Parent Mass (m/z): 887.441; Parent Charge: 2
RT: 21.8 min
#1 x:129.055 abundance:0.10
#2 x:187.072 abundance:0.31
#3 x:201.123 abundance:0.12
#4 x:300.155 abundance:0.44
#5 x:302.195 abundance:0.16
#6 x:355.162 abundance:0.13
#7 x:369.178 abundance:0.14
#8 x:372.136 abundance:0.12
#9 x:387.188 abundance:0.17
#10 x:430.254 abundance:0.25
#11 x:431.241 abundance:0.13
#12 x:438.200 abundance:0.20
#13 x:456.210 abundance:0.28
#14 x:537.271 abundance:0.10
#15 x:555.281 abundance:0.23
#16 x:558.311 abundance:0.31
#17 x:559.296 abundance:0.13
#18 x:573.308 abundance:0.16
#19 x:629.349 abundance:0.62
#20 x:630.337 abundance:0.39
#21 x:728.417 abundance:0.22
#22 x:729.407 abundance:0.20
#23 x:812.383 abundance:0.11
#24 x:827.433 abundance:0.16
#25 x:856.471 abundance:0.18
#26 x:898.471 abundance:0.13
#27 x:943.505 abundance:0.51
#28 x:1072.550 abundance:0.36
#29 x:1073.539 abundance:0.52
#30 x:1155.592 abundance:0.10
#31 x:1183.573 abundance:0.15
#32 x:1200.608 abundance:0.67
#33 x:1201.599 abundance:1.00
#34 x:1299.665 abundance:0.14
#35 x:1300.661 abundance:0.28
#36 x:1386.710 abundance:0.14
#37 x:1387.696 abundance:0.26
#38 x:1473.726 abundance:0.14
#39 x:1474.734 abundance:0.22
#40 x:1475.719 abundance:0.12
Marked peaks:
b2: 187.072
internal LS: 201.123
b3: 300.155
b4-H2O: 369.178
b4: 387.188
y4: 431.241
b5-H2O: 456.210
y10++: 537.271
b6-H2O: 555.281
y5: 559.296
y6: 630.337
y7: 729.407
b8-H2O: 812.383
y10: 1073.539
y11-H2O: 1183.573
y11: 1201.599
y12: 1300.661
y13: 1387.696
y14: 1474.734
Putative peptide: DALSSVQESQVAQQARG - very strong
Explained intensity: 51% | From protein: Apolipoprotein C-III (APOC3, P02656) | Neutral mass: 1772.867 Da | Order taken from the database: D1-A2, E8-Q10, Q14-G17

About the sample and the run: organism=Homo sapiens. Sample conditions: material: high density lipoprotein (HDL) particles; clinical group: chronic heart failure, NYHA class IIIb; fraction: SCX salt step 2 mM; method: 2D SCX/RP LC-MS/MS, Q Exactive. The technique used to fragment the peptides was HCD.